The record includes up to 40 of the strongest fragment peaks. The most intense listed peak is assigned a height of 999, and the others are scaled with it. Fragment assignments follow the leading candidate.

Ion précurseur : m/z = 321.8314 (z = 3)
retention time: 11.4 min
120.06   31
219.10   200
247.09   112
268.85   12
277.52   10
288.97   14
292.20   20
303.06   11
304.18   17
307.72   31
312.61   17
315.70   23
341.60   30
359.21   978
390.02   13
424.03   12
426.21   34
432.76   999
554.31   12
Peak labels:
mz,ion
120.06,imm. F
219.10,a2
247.09,b2
359.21,y5²⁺
426.21,y3
432.76,y6²⁺
Putative peptide: VFYQHNR 0.99
Mods: none; Elemental formula: C44H62N14O11; Monoisotopic mass: 962.4722 Da; Explained intensity: 91%; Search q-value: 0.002; Protein match: DNA-directed RNA polymerase subunit epsilon (rpoY, Q931U1); Neutral mass: 962.472 Da; Order not fixed by the main ion series: Y3-Q4, H5-R7

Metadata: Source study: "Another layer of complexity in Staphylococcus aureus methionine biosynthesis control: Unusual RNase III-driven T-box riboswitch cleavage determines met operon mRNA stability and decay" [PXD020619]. Sample species: Staphylococcus aureus subsp. aureus str. Newman. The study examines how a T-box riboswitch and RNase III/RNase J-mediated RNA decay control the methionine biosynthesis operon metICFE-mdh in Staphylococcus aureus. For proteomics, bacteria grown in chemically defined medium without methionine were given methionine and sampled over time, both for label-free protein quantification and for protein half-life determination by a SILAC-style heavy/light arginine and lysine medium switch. Sample conditions: strain: Newman; material: cells; medium: chemically defined medium without methionine; treatment: methionine addition after methionine deprivation; dose: 10 mM methionine; time: 60 min after methionine addition; method: Orbitrap Elite, label-free. Proteins were subjected to digestion with trypsin. Fragmented by CID. Fragments were measured at unit resolution, so match them within 0.5 m/z.